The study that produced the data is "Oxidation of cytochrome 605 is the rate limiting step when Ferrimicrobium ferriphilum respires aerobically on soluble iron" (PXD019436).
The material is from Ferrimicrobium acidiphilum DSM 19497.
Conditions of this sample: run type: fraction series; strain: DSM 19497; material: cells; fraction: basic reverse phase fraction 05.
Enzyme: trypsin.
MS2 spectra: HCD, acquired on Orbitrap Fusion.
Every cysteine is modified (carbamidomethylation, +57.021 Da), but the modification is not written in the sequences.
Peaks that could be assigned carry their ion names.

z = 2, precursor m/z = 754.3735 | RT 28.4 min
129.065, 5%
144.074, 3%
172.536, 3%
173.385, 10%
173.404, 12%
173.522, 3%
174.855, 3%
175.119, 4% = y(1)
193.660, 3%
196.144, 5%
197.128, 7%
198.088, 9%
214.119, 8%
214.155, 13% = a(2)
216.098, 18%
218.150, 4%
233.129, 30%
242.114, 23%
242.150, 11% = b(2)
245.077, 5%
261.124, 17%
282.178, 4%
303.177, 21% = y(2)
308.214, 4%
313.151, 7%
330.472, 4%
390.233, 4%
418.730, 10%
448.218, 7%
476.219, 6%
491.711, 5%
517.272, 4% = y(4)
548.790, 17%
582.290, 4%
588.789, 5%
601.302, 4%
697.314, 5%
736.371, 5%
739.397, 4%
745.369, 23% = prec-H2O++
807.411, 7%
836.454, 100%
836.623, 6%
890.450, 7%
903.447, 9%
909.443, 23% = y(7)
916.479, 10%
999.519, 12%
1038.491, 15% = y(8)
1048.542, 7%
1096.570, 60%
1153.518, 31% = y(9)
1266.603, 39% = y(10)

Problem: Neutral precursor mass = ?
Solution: 1506.732 Da, where the mass equals 2 times (m/z − 1.00728).

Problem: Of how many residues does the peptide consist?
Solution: Residues: 12.

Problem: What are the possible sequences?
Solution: QIIDEYTQVDQR 99%

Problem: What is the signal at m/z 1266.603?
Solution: The m/z 1266.603 peak is y(10), meaning the last 10 residues (IDEYTQVDQR), charge 1+.

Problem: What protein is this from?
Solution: Hyaluronan synthase (hyaD2, A0A0D8FWF3), residues 205 to 216.

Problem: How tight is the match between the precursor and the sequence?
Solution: The calculated m/z equals 754.3730; accordingly, the error equals +0.7 ppm.

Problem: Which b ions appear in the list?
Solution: b2.